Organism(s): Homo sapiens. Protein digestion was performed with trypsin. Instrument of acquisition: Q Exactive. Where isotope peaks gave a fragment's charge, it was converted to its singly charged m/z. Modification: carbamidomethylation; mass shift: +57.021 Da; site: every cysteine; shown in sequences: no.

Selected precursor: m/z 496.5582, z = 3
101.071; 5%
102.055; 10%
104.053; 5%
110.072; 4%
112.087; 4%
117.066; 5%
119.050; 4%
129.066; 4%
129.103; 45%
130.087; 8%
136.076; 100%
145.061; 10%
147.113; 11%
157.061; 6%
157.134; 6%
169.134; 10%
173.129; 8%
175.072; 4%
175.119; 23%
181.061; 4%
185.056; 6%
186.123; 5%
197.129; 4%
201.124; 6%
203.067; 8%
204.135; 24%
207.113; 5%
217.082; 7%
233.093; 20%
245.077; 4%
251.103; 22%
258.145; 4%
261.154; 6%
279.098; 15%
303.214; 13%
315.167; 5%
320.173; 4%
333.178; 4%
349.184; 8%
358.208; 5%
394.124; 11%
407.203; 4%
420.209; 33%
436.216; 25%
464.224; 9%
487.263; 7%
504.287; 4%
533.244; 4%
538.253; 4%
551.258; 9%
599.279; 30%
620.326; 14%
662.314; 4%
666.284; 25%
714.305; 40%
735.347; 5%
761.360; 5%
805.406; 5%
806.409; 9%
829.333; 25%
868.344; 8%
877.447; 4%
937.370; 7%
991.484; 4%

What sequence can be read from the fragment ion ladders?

Precursor neutral mass is 1486.653 Da (m/z 496.5582, charge state 3+).

y series, read from the C-terminus, starting from water plus a proton (19.018):
y1 147.113: +128.095 = K
y2 204.135: +57.022 = G
y3 333.178: +129.043 = E
y4 420.209: +87.031 = S
y6 620.326: +200.117 = possibly L/I + S, or T + V
y7 735.347: +115.021 = D
Spacing between the final y ion and MH+: 752.31 = residues left unassigned

b series read N-terminus first; origin at a proton (1.007):
b2 320.173: +319.166 = possibly R + Y
b3 407.203: +87.030 = S
b4 464.224: +57.021 = G
b5 551.258: +87.034 = S
b6 666.284: +115.026 = D
b8 868.344: +202.060 = possibly A + M, or D + S

The complement of y 735.347 lies 87.04 from b 666.284: S

Sequence with mass gaps: [319.166]SGSDSD[200.117]SEGK.

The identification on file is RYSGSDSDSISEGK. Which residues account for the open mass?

319.166 = RY (calculated 319.164)
200.117 = SI (calculated 200.116)
Total: 1486.654 Da calculated, 1486.653 Da from the precursor.

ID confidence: 99%
Ion assignments: 147.113 = y1, 204.135 = y2, 333.178 = y3, 420.209 = y4, 620.326 = y6, 735.347 = y7, 320.173 = b2, 407.203 = b3, 464.224 = b4, 551.258 = b5, 666.284 = b6, 868.344 = b8, 129.103 = y1-H2O, 130.087 = y1-NH3, 186.123 = y2-H2O, 315.167 = y3-H2O, 258.145 = y5-H2O++, 533.244 = b5-H2O, 937.370 = b9-H2O, 102.055 = immonium E, 112.087 = immonium R-NH3, 136.076 = immonium Y